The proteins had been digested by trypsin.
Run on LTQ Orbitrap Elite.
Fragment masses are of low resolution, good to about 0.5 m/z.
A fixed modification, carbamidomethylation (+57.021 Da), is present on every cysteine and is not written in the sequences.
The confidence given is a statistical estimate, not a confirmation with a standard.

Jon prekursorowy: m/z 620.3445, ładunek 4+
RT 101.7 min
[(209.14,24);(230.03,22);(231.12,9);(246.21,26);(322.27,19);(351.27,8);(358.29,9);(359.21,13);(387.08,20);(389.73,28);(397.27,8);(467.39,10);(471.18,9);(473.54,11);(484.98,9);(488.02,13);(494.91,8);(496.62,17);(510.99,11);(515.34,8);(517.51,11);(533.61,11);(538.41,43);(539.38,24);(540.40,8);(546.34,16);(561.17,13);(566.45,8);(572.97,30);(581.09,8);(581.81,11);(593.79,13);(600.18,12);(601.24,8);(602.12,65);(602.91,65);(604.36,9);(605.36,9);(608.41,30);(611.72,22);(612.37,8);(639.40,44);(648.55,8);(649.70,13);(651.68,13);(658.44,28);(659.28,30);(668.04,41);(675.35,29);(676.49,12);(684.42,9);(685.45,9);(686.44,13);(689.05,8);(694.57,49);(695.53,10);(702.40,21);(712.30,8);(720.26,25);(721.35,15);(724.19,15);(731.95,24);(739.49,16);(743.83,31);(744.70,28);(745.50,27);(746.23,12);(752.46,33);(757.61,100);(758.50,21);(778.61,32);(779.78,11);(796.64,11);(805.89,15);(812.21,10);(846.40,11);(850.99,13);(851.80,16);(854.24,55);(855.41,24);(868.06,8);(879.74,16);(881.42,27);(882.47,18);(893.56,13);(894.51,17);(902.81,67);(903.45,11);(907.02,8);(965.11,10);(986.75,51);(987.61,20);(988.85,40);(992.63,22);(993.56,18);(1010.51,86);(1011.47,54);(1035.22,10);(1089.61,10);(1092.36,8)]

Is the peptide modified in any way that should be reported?
No, nothing to report.

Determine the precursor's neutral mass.
Evaluating 4 × (m/z − 1.00728) gives 2477.349 Da.

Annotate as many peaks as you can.
mz,ion
209.14,b2
246.21,y2
322.27,b3
351.27,a4
602.12,y17³⁺
604.36,b6
608.41,b12²⁺
668.04,y13²⁺
675.35,b7
676.49,b7 13C
694.57,b14²⁺
731.95,y14²⁺
743.83,b15²⁺
757.61,y22³⁺
778.61,y7
779.78,y7 13C
850.99,b17²⁺
854.24,y16²⁺
879.74,b18²⁺
893.56,y8
902.81,y17²⁺
986.75,y19²⁺
988.85,b20²⁺
992.63,y9

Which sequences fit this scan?
AHIGKPAPPFQATAVVDGAFKEVK 0.99

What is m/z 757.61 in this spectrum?
m/z 757.61 represents y22³⁺, namely the last 22 residues (IGKPAPPFQATAVVDGAFKEVK), charge 3+.

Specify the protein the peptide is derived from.
Peroxiredoxin-2 (PRDX2, A0A8C0NTH2), residues 42 to 65.